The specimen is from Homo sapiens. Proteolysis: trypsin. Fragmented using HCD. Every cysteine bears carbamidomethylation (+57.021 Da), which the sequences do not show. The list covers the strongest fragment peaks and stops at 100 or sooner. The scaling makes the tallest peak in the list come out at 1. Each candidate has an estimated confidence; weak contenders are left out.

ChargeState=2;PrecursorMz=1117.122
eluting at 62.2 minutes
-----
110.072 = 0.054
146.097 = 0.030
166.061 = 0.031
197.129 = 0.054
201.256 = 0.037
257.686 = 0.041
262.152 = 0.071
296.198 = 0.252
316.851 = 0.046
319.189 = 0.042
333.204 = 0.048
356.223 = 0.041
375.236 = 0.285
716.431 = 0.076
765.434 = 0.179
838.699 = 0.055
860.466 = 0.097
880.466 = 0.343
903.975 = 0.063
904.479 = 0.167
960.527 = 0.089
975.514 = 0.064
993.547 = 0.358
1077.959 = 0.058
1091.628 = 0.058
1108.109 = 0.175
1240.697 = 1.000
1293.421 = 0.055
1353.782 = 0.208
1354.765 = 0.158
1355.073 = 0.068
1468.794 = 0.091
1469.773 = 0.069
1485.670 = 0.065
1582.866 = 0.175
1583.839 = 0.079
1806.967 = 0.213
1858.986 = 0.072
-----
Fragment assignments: y2 +SR = 262.152, y3 +I = 375.236, y6 +ILD = 716.431, y11 = 1240.697, y12 +L = 1353.782, y13 +D = 1468.794, y14 +N = 1582.866, y15^2 +H = 860.466, y16 +S = 1806.967, y16^2 = 903.975, y17^2 +L = 960.527, b7 = 765.434, b8 +D = 880.466, b9 +L = 993.547, b17 = 1858.986, b2-18 = 197.129, b3-18 = 296.198, b9-18 = 975.514, p-18^2 = 1108.109, int LEI = 356.223, immonium H = 110.072
What it could be: {"LTVLSHNDLPANLEILDISR": "99%"}
Monoisotopic mass: 2232.2114 Da | Share of listed intensity explained: 78% | Source protein: Toll-like receptor 5 (TLR5, O60602) | Protein positions: 538-557